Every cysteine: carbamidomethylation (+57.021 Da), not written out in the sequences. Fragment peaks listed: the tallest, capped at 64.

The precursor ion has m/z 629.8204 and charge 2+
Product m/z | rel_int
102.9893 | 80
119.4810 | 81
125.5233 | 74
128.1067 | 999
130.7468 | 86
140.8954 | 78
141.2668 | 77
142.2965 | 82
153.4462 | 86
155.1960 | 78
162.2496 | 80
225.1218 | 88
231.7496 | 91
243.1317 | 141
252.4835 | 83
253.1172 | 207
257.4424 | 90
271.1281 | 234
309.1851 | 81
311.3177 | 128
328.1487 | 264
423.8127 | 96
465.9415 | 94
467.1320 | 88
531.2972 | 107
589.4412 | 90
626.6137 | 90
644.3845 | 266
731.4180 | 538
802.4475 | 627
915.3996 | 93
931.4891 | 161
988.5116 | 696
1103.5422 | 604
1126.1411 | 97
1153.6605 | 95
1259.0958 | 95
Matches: {"[Acetyl]-LDGEASINNRK": "99%"}
Chemical formula: C51H87N17O20; Theoretical neutral mass: 1257.6313 Da; Backbone bonds with an ion: 7 of 10; Taxon: Homo sapiens; Observed mass: 1257.626 Da; Order not fixed by the main ion series: N8-K11
Peaks accounted for: 531.30 y4; 644.38 y5; 731.42 y6; 802.45 y7; 931.49 y8; 988.51 y9; 1103.54 y10; 271.13 b2; 328.15 b3; 253.12 b2-H2O; 128.11 a1; 243.13 a2

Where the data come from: Source organism: Homo sapiens. Cleavage enzyme: trypsin. Fragmented using HCD.